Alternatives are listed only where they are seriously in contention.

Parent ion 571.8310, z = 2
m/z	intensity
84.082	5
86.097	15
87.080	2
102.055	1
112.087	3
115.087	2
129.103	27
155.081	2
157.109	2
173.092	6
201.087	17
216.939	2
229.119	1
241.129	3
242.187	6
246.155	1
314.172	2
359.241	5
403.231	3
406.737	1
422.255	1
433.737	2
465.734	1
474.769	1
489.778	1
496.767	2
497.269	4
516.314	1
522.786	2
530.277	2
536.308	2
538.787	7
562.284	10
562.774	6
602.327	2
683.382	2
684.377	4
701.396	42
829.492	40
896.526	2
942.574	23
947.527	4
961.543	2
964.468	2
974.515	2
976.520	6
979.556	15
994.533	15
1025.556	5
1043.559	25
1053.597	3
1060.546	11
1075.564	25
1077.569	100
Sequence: AEIKQGIREV [99%]
Share of listed intensity explained: 36%
Cleavages seen: 7 of 9
Organism: Homo sapiens
Peak labels: 403.231 y3; 516.314 y4; 701.396 y6; 829.492 y7; 942.574 y8; 536.308 y9^2; 201.087 b2; 314.172 b3; 896.526 b8; 229.119 y2-18; 683.382 y6-18; 684.377 y6-17; 406.737 y7-17^2; 1053.597 y9-18; 173.092 a2; 84.082 Imm-K-17; 86.097 Imm-L/I; 102.055 Imm-E; 112.087 Imm-R-17

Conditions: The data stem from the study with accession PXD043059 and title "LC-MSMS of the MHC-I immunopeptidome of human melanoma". organism=Homo sapiens. The sample: extract: MHC class I immunoprecipitated peptides. The samples were not digested with a protease. The spectra were recorded on orbitrap.